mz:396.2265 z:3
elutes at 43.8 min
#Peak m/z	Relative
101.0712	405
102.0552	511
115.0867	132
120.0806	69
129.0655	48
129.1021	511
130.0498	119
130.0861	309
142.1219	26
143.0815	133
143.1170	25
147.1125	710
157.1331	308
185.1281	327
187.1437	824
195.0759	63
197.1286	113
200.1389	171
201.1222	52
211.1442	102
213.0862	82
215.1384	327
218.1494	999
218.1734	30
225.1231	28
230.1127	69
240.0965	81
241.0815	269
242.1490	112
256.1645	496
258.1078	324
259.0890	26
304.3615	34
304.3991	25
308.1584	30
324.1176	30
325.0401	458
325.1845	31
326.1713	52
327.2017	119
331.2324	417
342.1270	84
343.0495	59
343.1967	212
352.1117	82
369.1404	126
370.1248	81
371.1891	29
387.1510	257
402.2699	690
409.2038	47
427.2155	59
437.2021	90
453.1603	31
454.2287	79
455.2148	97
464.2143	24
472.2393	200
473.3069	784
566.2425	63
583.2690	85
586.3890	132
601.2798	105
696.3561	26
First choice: ELQTELAALAK
ID confidence: fair
Precursor neutral mass: 1185.658 Da
Identified fragments:
ion	m/z
imm Q	101.0712
a1	102.0552
int. AA-CO	115.0867
y1-H2O	129.1021
y1-NH3	130.0861
int. AA	143.0815
y1	147.1125
int. LA-CO	157.1331
int. LA	185.1281
y2-H2O	200.1389
y2-NH3	201.1222
a2	215.1384
y2	218.1494
b2-H2O	225.1231
int. QT	230.1127
int. LQ	242.1490
int. LAA	256.1645
int. AALA	327.2017
y3	331.2324
a3	343.1967
b3	371.1891
y4	402.2699
b4-H2O	454.2287
b4-NH3	455.2148
b4	472.2393
y5	473.3069
b5-H2O	583.2690
y6	586.3890
b5	601.2798
b6-H2O	696.3561

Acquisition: Material from Prorocentrum donghaiense was analysed. The enzyme used for digestion was trypsin. Instrument: Q Exactive HF; fragmentation: HCD.